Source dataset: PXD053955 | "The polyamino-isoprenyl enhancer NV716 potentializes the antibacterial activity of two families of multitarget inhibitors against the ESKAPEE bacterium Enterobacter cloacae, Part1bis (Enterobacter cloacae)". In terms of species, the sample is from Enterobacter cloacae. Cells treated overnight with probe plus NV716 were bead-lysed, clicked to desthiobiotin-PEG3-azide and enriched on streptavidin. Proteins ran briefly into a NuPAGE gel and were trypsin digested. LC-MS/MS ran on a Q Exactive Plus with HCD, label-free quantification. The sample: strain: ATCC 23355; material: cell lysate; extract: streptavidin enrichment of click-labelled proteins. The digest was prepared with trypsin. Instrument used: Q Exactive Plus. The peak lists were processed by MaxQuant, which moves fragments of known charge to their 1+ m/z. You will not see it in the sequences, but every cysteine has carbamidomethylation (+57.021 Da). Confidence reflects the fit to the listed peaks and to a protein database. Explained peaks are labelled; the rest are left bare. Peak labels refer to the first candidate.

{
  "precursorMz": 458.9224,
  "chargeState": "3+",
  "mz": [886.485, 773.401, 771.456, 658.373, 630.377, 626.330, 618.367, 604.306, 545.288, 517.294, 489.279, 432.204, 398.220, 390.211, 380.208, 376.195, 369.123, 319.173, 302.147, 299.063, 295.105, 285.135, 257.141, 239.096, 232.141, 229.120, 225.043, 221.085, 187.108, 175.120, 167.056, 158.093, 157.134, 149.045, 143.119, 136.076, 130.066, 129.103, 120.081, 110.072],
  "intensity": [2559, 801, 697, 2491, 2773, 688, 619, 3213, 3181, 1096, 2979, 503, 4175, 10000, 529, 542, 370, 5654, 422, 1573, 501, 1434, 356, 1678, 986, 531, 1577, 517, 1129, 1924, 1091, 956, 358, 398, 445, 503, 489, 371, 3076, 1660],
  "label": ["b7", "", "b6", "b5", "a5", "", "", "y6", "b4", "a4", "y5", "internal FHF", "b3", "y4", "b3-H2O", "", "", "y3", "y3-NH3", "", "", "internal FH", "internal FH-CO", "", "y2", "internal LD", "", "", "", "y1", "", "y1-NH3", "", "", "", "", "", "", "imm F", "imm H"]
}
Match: LFHFILDVASGR
Est. probability: 99%
Alternative assignments: none found
PTMs: none; Chemical formula: C65H99N17O16; Calculated mass: 1373.7456 Da; Error: -0.1 ppm; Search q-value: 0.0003; Order not fixed by the main ion series: L1-H3